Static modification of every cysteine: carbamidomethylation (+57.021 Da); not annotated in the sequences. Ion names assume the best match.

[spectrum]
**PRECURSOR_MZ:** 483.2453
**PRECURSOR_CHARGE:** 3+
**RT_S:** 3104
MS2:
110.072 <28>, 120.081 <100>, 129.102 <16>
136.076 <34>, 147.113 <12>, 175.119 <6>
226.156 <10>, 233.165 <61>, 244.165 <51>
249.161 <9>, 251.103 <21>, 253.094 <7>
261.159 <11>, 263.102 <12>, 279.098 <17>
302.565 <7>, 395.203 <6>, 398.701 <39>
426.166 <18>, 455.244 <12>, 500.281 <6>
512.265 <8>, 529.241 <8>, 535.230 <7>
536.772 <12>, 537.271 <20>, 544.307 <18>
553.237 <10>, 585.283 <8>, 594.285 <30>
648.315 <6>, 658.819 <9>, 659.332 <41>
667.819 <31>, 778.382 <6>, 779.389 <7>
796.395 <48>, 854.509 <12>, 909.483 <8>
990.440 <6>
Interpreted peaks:
ion	m/z
y1 +K	147.113
y2 +P	244.165
y5 +AQT	544.307
y6 +D	659.332
y7 +H	796.395
y7(2+)	398.701
y8 +L	909.483
y8(2+)	455.244
y9(2+) +Y	536.772
y10(2+) +D	594.285
y11(2+) +F	667.819
b2 +LF	261.159
b6(2+)	395.203
y1-H2O	129.102
y2-H2O	226.156
y7-H2O	778.382
y10-H2O(2+)	585.283
y11-H2O(2+)	658.819
a2	233.165
int(DY-CO)	251.103
int(HD)	253.094
int(FD)	263.102
int(DY)	279.098
int(FDY)	426.166
int(DYLH)	529.241
H immonium	110.072
F immonium	120.081
Y immonium	136.076
Candidate sequences:
#1 LFDYLHDAQTPK, 0.99
Formula: C67H98N16O20
Theoretical neutral mass: 1446.7143 Da
Precursor mass error: -0.2 ppm
Explained intensity: 87%
Backbone bonds with an ion: 9 of 11
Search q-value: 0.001
From protein: GH26 domain-containing protein (CAUS1442_LOCUS13788, A0A6T6HVZ4)
Species: Craspedostauros australis
Observed mass: 1446.714 Da
Order not shown by the fragments: A8-T10

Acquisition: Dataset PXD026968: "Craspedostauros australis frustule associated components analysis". Sample source (organism): Craspedostauros australis. Sample details: material: frustule (cell wall) extract. The peptides come from proteins digested with trypsin. Instrument used: Q Exactive HF.